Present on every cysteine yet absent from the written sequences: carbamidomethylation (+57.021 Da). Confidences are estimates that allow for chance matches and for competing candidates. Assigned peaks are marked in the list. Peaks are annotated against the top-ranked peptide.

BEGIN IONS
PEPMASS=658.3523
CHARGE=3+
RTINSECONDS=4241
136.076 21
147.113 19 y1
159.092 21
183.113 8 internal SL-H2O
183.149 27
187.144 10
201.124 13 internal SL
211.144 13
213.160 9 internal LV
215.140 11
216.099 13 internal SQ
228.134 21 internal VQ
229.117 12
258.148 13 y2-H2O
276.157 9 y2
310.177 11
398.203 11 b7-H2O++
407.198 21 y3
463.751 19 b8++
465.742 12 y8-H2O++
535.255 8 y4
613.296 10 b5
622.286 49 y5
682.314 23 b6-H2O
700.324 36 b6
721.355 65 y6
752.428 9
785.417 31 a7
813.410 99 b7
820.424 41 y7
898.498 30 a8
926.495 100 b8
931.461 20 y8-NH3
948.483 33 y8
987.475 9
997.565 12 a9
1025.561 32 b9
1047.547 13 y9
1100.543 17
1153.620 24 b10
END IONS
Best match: TRPEESLLVQVVSQMEK [0.99]
Modified residues: none | Calculated monoisotopic mass: 1972.0299 Da | Mass error: +2.6 ppm | Bond coverage: 12 of 16 | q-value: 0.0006 | Cleavage: one end was not made by the enzyme | Order not fixed by the main ion series: T1-E5

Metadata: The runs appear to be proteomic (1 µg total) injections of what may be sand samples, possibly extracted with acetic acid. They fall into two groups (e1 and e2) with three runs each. Proteins were cut into peptides with trypsin. These are HCD spectra.